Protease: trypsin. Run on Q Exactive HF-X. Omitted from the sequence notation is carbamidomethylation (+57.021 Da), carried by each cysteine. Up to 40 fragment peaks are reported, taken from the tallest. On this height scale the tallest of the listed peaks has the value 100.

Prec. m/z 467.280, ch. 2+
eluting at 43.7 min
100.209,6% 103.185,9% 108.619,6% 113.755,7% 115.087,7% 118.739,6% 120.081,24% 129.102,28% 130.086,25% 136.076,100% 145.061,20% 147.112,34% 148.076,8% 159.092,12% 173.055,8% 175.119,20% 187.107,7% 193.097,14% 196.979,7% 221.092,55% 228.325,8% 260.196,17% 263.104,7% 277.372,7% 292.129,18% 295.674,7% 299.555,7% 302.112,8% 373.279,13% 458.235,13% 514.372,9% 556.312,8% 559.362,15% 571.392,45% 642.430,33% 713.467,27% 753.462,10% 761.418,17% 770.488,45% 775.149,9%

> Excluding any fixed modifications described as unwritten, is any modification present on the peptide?
No reportable modification.

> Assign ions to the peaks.
- 175.119: y1 +R
- 514.372: y4 +LLL
- 571.392: y5 +G
- 642.430: y6 +A
- 713.467: y7 +A
- 770.488: y8 +G
- 221.092: b2 +YG
- 292.129: b3 +A
- 753.462: y8-NH3
- 193.097: a2
- 136.076: immonium Y

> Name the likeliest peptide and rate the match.
YGAAGLLLR
Match confidence: 99%